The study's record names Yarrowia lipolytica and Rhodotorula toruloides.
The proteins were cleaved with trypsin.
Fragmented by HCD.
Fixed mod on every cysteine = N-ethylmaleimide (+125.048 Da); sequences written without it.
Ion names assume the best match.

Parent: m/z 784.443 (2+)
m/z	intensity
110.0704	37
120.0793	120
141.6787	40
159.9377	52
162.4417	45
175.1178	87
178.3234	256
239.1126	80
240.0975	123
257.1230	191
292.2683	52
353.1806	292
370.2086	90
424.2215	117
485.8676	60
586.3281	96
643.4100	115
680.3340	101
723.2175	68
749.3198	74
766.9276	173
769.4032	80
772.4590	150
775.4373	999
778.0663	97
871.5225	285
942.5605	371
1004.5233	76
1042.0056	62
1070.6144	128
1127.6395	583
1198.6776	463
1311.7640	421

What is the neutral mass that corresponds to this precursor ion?
Neutral mass = 2 × (m/z − 1.00728) = 1566.871 Da.

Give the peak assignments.
175.1178	y1
643.4100	y5
772.4590	y6
871.5225	y7
942.5605	y8
1070.6144	y9
1127.6395	y10
1198.6776	y11
1311.7640	y12
257.1230	b2
370.2086	b3
239.1126	b2-18
240.0975	b2-17
353.1806	b3-17
424.2215	b4-17
680.3340	b7-17
775.4373	precursor-18^2

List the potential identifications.
- QQLAGQAVELELLR	high

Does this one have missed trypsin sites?
The peptide contains none.

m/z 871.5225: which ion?
The peak at m/z 871.5225 comes from y7, that is, the last 7 residues (VELELLR), charge 1+.